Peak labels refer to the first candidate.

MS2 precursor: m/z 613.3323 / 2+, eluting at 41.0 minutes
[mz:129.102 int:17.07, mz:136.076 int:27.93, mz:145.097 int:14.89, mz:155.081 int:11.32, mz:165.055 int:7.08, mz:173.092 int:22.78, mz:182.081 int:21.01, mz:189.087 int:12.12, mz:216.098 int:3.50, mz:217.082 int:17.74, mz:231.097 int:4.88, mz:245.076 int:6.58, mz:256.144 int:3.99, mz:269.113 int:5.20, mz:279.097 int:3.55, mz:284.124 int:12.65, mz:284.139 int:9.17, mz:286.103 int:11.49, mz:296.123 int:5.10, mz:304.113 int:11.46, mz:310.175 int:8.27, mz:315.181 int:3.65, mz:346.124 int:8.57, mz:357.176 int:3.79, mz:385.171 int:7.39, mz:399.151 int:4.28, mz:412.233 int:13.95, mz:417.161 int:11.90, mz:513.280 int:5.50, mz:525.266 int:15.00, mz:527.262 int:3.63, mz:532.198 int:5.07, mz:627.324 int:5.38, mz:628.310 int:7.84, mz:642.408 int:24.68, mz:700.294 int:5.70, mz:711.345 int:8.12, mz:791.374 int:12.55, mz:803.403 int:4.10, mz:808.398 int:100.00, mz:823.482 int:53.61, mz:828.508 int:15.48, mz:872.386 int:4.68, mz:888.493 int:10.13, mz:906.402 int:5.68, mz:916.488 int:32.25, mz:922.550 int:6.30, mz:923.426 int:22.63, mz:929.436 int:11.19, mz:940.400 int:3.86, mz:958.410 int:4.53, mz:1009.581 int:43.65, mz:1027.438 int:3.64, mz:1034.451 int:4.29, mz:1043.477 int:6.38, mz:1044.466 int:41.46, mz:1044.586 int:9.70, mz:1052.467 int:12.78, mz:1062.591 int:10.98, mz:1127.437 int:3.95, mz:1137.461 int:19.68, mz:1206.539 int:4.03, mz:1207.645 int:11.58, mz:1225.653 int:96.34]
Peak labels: 182.081 [y1 +Y], 310.175 [y2 +K], 823.482 [y6], 922.550 [y7 +V], 1009.581 [y8 +S], 217.082 [b2 +SE], 304.113 [b3 +S], 803.403 [b7], 916.488 [b8 +I], 1044.586 [b9 +K], 286.103 [b3-H2O], 385.171 [b4-H2O], 189.087 [a2], 888.493 [a8], 1225.653 [precursor], 642.408 [PRFIK internal], 136.076 [imm(Y)]
Best candidate: SESVPRFIKY
Confidence: firm
PTMs: none | Monoisotopic mass: 1224.6503 Da | Source protein: Chaperone Ric-8A (RIC8A, Q9NPQ8) | Taxon: Homo sapiens | Stretches of unproven order: S1-E2, P5-F7
Likely co-fragmented peptide: ATEDPWKTNY, 2+, precursor 612.78. Ions: 173.092 [b2], 296.123 [y2], 417.161 [b4], 525.266 [y4], 700.294 [b6], 711.345 [y5], 808.398 [y6], 923.426 [y7], 929.436 [b8], 1043.477 [b9], 1052.467 [y8]

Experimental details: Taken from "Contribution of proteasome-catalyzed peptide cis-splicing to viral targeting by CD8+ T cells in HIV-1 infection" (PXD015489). The biological material was derived from Homo sapiens. Experimental condition: strain: C8166; material: T cell line cells; treatment: uninfected; extract: HLA class I-bound peptides (W6/32 immunoprecipitation). Enzyme field: none; sample not digested. These spectra were measured on Orbitrap Fusion Lumos.